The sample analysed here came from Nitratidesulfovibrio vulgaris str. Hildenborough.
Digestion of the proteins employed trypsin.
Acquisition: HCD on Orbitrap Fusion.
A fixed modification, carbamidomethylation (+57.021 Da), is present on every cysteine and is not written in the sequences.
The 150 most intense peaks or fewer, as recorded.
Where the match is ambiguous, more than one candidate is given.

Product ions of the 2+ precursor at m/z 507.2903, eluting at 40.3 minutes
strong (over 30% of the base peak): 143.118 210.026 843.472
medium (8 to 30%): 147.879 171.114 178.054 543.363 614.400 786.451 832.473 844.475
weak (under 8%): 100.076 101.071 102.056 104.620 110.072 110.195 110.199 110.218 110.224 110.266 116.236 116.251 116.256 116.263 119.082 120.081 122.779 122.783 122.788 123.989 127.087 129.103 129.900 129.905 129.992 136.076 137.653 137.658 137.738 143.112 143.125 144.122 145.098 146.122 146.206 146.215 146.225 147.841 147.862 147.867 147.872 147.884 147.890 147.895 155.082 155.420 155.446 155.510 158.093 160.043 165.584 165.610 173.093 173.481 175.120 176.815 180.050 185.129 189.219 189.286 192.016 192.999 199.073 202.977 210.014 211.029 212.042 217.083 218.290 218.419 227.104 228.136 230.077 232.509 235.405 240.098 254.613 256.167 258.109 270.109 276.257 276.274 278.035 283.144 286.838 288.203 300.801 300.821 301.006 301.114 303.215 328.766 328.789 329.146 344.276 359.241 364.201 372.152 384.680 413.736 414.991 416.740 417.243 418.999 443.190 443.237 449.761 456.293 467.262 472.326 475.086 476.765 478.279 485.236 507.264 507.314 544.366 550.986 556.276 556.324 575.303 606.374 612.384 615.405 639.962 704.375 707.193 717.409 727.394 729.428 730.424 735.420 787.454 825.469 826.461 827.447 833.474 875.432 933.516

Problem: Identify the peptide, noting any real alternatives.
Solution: AVGGDAALALR
Assignment confidence: secure, 99%
Not ruled out: none

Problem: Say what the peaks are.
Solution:
m/z 143.12: a2
m/z 144.12: a2 isotope
m/z 158.09: y1-NH3
m/z 171.11: b2
m/z 175.12: y1
m/z 185.13: AL internal
m/z 228.14: b3
m/z 230.08: GGD internal
m/z 256.17: AAL internal
m/z 258.11: DAA internal
m/z 288.20: y2
m/z 301.11: GGDA internal
m/z 329.15: VGGD internal
m/z 359.24: y3
m/z 472.33: y4
m/z 543.36: y5
m/z 544.37: y5 isotope
m/z 614.40: y6
m/z 615.41: y6 isotope
m/z 729.43: y7
m/z 786.45: y8
m/z 787.45: y8 isotope
m/z 825.47: y9-H2O
m/z 843.47: y9
m/z 844.48: y9 isotope